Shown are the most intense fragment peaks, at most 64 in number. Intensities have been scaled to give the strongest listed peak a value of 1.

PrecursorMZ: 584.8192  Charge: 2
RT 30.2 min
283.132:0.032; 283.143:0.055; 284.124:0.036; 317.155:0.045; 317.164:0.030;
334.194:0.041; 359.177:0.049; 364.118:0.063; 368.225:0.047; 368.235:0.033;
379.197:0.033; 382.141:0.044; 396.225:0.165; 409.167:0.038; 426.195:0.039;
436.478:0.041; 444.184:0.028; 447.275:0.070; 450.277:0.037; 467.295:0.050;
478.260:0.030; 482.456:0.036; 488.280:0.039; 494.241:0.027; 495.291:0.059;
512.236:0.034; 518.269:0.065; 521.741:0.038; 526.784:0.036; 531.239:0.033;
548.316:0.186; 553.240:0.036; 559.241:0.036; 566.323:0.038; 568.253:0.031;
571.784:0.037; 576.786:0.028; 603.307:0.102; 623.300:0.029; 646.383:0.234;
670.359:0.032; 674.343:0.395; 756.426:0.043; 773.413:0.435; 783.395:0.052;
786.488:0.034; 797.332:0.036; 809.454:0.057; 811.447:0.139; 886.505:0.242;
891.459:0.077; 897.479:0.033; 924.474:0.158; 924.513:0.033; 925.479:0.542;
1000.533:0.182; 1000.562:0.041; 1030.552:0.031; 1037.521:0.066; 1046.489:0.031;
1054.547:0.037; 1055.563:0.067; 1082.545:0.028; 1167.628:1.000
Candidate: PANLVADEIAR
Assignment confidence: high, 99%
Elemental formula: C50H85N15O17; Explained intensity: 35%; Organism: Caulobacter vibrioides
Ions assigned:
y4: 488.280
y5: 603.307
y6: 674.343
y7: 773.413
y8: 886.505
y9: 1000.533
b3: 283.143
b4: 396.225
b5: 495.291
b6: 566.323
y10-NH3: 1054.547
b4-NH3: 379.197
b5-NH3: 478.260
b6-H2O: 548.316
a4: 368.225
a5: 467.295

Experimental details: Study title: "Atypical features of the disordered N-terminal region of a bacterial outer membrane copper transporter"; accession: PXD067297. In terms of species, the sample is from Caulobacter vibrioides NA1000. Sample conditions: strain: NA1000; medium: PYE. The enzyme used for digestion was trypsin. The measurements were made on timsTOF Pro.